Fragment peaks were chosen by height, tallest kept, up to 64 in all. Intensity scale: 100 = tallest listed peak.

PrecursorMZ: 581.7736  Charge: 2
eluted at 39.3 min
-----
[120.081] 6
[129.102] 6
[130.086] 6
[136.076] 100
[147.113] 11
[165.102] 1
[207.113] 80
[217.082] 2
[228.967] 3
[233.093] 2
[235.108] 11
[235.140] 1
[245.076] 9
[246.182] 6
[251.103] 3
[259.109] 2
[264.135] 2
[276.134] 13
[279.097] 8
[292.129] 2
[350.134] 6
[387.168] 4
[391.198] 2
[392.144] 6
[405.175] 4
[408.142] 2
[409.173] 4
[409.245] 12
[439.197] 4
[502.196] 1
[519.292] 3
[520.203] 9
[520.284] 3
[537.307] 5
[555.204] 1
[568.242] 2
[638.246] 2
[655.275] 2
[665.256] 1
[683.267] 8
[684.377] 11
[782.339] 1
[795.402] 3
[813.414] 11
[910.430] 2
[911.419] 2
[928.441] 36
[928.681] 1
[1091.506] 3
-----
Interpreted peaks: Imm-F 120.081 | y1-H2O 129.102 | y1-NH3 130.086 | Imm-Y 136.076 | y1 147.113 | a2 207.113 | internal DE-CO 217.082 | b2 235.108 | internal DE 245.076 | y2 246.182 | internal YD-CO 251.103 | internal QY-CO 264.135 | internal FQ 276.134 | internal YD 279.097 | internal QY 292.129 | b3 350.134 | internal EFQ-H2O 387.168 | internal QYV 391.198 | internal DEF 392.144 | internal EFQ 405.175 | internal YDE 408.142 | y3 409.245 | internal FQY 439.197 | y4-H2O 519.292 | internal DEFQ 520.203 | y4 537.307 | internal EFQY 568.242 | y5 684.377 | y6-H2O 795.402 | y6 813.414 | y7-H2O 910.430 | y7-NH3 911.419 | y7 928.441 | y8 1091.506
Candidate sequences:
  AYDEFQYVK 0.99
PTMs: none
Mass error: -1.4 ppm
Bond coverage: 8 of 8
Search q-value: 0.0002
Observed mass: 1161.533 Da
Order not fixed by the main ion series: none

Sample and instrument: Conditions of this sample: organism: Metallosphaera javensis; material: whole cells; treatment: none (host monoculture). Proteolysis: trypsin. Spectra were acquired by HCD fragmentation; the instrument was Orbitrap Exploris 480.